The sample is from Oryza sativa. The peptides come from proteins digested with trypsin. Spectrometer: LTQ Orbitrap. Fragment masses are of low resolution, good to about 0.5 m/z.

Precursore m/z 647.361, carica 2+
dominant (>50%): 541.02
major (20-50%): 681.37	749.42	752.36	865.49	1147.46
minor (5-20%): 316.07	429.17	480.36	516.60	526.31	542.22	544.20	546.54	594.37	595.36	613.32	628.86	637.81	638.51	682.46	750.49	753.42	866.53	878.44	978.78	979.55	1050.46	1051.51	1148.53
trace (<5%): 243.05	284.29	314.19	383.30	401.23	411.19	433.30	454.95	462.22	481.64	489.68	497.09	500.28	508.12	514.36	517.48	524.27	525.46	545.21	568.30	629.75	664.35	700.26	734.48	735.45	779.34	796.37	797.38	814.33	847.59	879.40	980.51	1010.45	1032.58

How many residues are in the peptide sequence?
12 residues long.

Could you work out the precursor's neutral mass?
1292.707 Da, found by subtracting 1.00728 from the m/z and multiplying the difference by 2.

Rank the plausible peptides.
{"SDLLLASNPVHK": "very strong"}

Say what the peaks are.
| m/z | ion |
|---|---|
| 752.36 | y7 |
| 865.49 | y8 |
| 681.37 | y6 |
| 1147.46 | b11 |
| 480.36 | y4 |
| 753.42 | y7 isotope |
| 594.37 | y5 |
| 316.07 | b3 |
| 546.54 | y10++ |
| 429.17 | b4 |
| 613.32 | b6 |
| 866.53 | y8 isotope |
| 1148.53 | b11 isotope |
| 524.27 | b5-H2O |
| 411.19 | b4-H2O |
| 514.36 | a5 |
| 814.33 | b8 |
| 401.23 | a4 |
| 462.22 | y4-H2O |
| 796.37 | b8-H2O |
| 383.30 | y3 |
| 664.35 | y6-NH3 |
| 700.26 | b7 |
| 1010.45 | b10 |